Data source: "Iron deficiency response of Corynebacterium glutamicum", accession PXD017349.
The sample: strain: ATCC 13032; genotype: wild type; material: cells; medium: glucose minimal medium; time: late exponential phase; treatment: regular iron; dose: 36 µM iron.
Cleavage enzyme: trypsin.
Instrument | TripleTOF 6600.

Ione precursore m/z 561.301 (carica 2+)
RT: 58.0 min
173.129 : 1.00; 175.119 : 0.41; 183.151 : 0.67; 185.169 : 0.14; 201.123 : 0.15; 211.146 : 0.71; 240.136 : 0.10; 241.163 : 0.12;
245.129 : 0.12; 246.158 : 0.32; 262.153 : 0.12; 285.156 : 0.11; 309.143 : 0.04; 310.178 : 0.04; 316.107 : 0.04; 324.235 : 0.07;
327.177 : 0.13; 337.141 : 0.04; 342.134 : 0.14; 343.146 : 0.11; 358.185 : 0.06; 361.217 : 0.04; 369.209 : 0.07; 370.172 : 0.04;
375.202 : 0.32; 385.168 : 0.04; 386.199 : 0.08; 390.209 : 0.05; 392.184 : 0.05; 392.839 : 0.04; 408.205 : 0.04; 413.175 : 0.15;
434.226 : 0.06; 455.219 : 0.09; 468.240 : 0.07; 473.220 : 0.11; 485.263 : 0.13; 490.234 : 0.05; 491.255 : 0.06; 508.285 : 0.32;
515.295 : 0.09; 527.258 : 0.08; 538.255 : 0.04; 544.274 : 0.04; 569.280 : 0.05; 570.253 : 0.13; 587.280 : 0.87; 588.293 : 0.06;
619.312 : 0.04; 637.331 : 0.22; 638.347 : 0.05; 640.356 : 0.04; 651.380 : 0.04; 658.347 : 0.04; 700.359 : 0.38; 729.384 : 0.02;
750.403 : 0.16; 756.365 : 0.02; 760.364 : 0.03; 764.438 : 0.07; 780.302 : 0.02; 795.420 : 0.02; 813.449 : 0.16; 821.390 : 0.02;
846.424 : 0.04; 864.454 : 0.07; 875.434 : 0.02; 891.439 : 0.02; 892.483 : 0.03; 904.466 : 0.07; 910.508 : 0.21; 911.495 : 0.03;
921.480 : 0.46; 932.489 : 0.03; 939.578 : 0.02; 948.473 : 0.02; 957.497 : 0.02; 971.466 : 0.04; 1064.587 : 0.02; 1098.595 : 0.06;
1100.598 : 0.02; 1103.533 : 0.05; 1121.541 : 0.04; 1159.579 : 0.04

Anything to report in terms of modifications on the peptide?
No, nothing to report.

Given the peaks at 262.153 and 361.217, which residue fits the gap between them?
The observed gap, 99.064, agrees with the residue mass of valine (V), 99.068.

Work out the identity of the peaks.
175.119 y1, 262.153 y2, 361.217 y3, 508.285 y4, 637.331 y5, 750.403 y6, 864.454 y7, 921.480 y8, 201.123 b2, 485.263 b5, 245.129 y2-NH3, 491.255 y4-NH3, 619.312 y5-H2O, 904.466 y8-NH3, 240.136 b3-H2O, 468.240 b5-NH3, 173.129 a2, 285.156 internal LGN

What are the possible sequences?
SLGNLEFVSR
Match probability: 0.99

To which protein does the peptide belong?
L-cysteine:1D-myo-inositol 2-amino-2-deoxy-alpha-D-glucopyranoside ligase (mshC, Q8NQC4), residues 282 to 291.

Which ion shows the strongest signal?
What appears at m/z 173.129 is a2, namely the first 2 residues (SL), charge 1+, minus CO.

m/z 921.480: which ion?
m/z 921.480, ion y8, the last 8 residues (GNLEFVSR), charge 1+.

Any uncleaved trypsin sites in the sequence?
None present.